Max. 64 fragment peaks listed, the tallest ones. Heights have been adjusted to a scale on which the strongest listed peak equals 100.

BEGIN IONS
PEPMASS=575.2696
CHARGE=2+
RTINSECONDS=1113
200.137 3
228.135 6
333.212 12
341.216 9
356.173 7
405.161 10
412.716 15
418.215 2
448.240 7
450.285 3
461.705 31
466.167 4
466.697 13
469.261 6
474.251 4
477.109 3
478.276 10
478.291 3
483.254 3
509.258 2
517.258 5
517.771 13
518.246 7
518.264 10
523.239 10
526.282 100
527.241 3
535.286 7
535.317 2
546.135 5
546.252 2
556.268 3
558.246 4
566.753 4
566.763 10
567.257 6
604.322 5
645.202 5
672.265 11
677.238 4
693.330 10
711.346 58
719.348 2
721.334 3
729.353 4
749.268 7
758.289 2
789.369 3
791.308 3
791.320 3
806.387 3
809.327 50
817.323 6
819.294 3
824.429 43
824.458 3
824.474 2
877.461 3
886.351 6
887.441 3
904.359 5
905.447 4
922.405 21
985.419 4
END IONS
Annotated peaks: y3 +SVK (333.21) | y4 +D (448.24) | y6 +GS(+79.97) (672.27) | y7 +H (809.33) | y7 2+ (405.16) | y8 +I (922.41) | y8 2+ (461.71) | y9 2+ +I (518.25) | b2 +NI (228.14) | b3 +I (341.22) | b4 +H (478.28) | b7 +GS(+79.97)D (817.32) | b8 +S (904.36) | y5-H3PO4 (517.26) | y7-H3PO4 (711.35) | y7-H2O (791.31) | y7-H3PO4 2+ (356.17) | y8-H3PO4 (824.43) | y8-H3PO4 2+ (412.72) | y9-H3PO4 2+ (469.26) | b5-NH3 (518.26) | b6-H3PO4 (604.32) | b7-H3PO4 (719.35) | b8-H3PO4 (806.39) | b8-H2O (886.35) | b9-H3PO4 (905.45) | b9-H2O (985.42) | a2 (200.14) | a4 (450.29) | precursor-H3PO4 2+ (526.28) | precursor-NH3 2+ (566.75) | internal HGS(+79.97)D (477.11)
Suggested sequence: NIIHGS(+79.97)DSVK, probability 99%
Calculated mass: 1148.5227 Da
Share of listed intensity explained: 76%
Backbone bonds with an ion: 7 of 9
Neutral mass: 1148.525 Da
Order taken from the database: G5-S6, V9-K10

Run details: Organism: Homo sapiens. Sample details: strain: HEK293T; material: cell lysate; extract: TiO2 phosphopeptide enrichment. Enzymatic digestion was performed using trypsin.